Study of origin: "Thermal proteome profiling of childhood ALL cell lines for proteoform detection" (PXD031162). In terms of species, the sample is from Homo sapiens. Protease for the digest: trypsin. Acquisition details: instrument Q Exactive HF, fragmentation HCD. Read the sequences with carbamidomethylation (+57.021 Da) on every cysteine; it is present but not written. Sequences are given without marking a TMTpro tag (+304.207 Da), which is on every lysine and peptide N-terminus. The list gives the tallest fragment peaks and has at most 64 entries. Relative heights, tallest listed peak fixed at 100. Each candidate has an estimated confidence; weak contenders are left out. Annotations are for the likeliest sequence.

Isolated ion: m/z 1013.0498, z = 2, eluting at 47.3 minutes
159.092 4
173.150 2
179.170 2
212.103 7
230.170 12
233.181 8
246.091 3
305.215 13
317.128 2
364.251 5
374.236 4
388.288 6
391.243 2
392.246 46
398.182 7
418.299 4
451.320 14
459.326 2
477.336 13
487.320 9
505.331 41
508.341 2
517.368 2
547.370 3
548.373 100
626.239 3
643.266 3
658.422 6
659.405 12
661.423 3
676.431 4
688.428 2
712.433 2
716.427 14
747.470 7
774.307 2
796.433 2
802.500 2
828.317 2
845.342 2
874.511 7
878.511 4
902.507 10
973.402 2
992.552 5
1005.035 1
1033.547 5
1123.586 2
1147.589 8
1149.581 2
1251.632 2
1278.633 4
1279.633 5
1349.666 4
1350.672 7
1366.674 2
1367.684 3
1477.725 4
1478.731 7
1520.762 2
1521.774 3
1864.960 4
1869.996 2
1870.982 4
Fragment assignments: 451.320 (y1), 548.373 (y2), 676.431 (y3), 747.470 (y4), 878.511 (y5), 992.552 (y6), 1123.586 (y7), 1520.762 (y10), 392.246 (b1), 505.331 (b2), 716.427 (b4), 902.507 (b5), 1033.547 (b6), 1147.589 (b7), 1278.633 (b8), 1349.666 (b9), 1477.725 (b10), 658.422 (y3-H2O), 659.405 (y3-NH3), 487.320 (b2-H2O), 364.251 (a1), 477.336 (a2), 688.428 (a4), 874.511 (a5), 212.103 (int PN), 246.091 (int MN), 317.128 (int NMA), 398.182 (int PNW), 643.266 (int PNWMN), 774.307 (int PNWMNM), 159.092 (immonium W), 305.215 (cleaved tag), 1279.633 (b8 13C), 1350.672 (b9 13C)
Peptide call: SLPNWMNMAQPK
Est. probability: 99%
Competing matches: none close
Mods: only the fixed ones
Elemental formula: C78[13C]14H147N19[15N]4O23S2
Precursor mass error: +0.9 ppm
Share of listed intensity explained: 80%
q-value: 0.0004
Source protein: Exocyst complex component 4 (EXOC4, Q96A65)
Residues: 651-662
Species: Homo sapiens
Order taken from the database: P3-N4